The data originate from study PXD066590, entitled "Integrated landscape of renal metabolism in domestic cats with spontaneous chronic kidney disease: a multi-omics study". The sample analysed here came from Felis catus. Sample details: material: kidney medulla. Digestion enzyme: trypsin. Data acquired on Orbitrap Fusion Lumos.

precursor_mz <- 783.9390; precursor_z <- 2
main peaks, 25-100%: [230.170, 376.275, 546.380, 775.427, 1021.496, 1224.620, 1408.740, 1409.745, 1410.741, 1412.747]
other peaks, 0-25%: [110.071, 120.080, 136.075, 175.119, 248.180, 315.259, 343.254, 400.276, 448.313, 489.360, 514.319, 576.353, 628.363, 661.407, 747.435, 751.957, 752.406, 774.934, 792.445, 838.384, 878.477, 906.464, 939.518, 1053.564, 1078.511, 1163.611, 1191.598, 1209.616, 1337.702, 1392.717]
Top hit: (+229.16)-IGNNFMDGLK(+229.16)
Conf.: 0.99
PTMs: a TMT 6/10/11-plex tag on the N-terminus and a TMT 6/10/11-plex tag on K10 | Molecular formula: C64[13C]8H117N15[15N]2O19S | Theoretical neutral mass: 1565.8641 Da | Backbone bonds with an ion: 9 of 9 | Protein match: Calponin (CNN1, A0ABI7ZW27) | Precursor neutral mass: 1565.863 Da
Labelled peaks: 120.080 imm F, 230.170 cleaved tag, 315.259 a(1), 343.254 b(1), 376.275 y(1), 400.276 b(2), 489.360 y(2), 514.319 b(3), 546.380 y(3), 628.363 b(4), 661.407 y(4), 747.435 a(5), 774.934 precursor-18^2, 775.427 b(5), 792.445 y(5), 878.477 a(6), 906.464 b(6), 939.518 y(6), 1021.496 b(7), 1053.564 y(7), 1078.511 b(8), 1163.611 a(9), 1191.598 b(9), 1224.620 y(9)